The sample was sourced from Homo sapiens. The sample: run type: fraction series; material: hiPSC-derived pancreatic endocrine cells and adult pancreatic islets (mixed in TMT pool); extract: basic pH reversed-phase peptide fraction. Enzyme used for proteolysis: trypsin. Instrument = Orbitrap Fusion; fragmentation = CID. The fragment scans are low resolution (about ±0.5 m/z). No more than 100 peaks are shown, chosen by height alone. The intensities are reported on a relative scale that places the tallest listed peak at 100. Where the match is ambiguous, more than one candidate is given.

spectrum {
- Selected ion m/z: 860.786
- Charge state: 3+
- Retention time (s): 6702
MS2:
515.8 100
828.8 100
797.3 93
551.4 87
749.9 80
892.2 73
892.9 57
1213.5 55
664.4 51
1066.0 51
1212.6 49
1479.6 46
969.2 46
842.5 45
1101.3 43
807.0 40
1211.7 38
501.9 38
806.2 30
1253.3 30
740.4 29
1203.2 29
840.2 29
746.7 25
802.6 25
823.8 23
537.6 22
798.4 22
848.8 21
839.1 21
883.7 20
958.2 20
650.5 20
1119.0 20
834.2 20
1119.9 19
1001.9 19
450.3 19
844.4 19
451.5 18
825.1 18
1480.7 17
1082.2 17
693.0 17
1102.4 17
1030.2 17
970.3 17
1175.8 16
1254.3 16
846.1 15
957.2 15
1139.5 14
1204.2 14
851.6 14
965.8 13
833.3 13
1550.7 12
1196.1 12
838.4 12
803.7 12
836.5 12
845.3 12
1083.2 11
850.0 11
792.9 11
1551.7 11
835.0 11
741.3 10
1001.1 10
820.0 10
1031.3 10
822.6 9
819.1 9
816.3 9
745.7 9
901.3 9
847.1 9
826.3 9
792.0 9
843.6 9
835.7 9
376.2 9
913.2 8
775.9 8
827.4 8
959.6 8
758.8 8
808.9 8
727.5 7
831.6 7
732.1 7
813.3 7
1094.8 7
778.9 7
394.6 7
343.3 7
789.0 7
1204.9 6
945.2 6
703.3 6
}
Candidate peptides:
1. (tmt)-LSK(tmt)NEAPEGNLGDFAEFQR [confident, 99%]
Formula: C108[13C]8H180N28[15N]2O36 | Intensity explained: 46% | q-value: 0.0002 | Observed mass: 2579.336 Da | Order not shown by the fragments: S2-K3, P7-E8, G12-D13, Q18-R19
What each peak is: 343.3 b1+; 394.6 b3++; 515.8 b5++; 551.4 b6++; 664.4 b8++; 693.0 b9++; 740.4 y13++; 746.7 y18+++; 749.9 b10++; 775.9 y14++; 797.3 y6+; 798.4 y6+ 13C; 806.2 b11++; 840.2 y15++; 892.2 b13++; 901.3 b4+; 965.8 b14++; 969.2 y8+; 970.3 y8+ 13C; 1001.9 b15++; 1066.0 b16++; 1082.2 y9+; 1083.2 y9+ 13C; 1101.3 b6+; 1102.4 b6+ 13C; 1139.5 b17++; 1253.3 y11+; 1254.3 y11+ 13C; 1479.6 y13+; 1480.7 y13+ 13C